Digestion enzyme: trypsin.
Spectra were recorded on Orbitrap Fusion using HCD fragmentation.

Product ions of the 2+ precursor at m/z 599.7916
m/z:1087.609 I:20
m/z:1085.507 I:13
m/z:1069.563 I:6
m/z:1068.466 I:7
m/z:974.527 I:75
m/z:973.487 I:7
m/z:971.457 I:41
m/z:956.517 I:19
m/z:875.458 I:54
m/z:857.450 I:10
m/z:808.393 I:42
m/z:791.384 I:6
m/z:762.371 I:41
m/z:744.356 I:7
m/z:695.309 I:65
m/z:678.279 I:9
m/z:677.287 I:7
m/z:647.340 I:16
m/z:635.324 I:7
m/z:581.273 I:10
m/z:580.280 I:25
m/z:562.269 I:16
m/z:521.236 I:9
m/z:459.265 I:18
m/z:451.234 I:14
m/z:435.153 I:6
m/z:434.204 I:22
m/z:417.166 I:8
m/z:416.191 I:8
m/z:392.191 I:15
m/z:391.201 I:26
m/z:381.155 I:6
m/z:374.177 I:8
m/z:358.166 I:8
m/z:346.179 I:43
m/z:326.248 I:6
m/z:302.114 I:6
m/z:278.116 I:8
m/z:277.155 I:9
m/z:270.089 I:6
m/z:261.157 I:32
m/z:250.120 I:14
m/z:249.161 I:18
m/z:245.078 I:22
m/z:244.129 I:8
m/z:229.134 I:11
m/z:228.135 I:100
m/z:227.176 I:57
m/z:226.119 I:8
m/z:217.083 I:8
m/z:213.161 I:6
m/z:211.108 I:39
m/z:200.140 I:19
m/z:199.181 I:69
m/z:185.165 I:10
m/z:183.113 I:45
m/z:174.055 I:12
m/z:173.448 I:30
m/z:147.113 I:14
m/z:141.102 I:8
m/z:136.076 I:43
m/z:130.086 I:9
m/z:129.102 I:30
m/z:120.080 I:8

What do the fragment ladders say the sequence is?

The neutral mass is 1197.569 Da for the 2+ precursor at m/z 599.7916.

For the y series, read from the C-terminus and start from water plus a proton (19.018):
y1 147.113: +128.095 = K
y2 261.157: +114.044 = N
y3 451.234: +190.077 = W(+3.99)
y4 580.280: +129.046 = E
y5 695.309: +115.029 = D
y6 808.393: +113.084 = L/I
y7 971.457: +163.064 = Y
y8 1085.507: +114.050 = N
MH+ minus the last y ion: 113.07 = L/I

b series | from N-terminus | start H+ (1.007):
b2 228.135: +227.128 = possibly A + R, or L/I + N, or Q + V (order not shown)
b3 391.201: +163.066 = Y

The peptide matched here is LNYLDEW[+3.9949]NK; its mass is calculated as 1197.567 Da. Note that the steps do not separate L from I.

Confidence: 90%
What each peak is: 129.102 [y1-H2O]; 130.086 [y1-NH3]; 136.076 [immonium Y]; 147.113 [y1]; 200.140 [a2]; 211.108 [b2-NH3]; 217.083 [int(DE-CO)]; 228.135 [b2]; 244.129 [y2-NH3]; 245.078 [int(DE)]; 250.120 [int(NY-CO)]; 261.157 [y2]; 278.116 [int(NY)]; 358.166 [int(LDE)]; 374.177 [b3-NH3]; 391.201 [b3]; 434.204 [y3-NH3]; 435.153 [int(DEW[+3.9949])]; 451.234 [y3]; 562.269 [y4-H2O]; 580.280 [y4]; 677.287 [y5-H2O]; 678.279 [y5-NH3]; 695.309 [y5]; 808.393 [y6]; 971.457 [y7]; 1068.466 [y8-NH3]; 1085.507 [y8]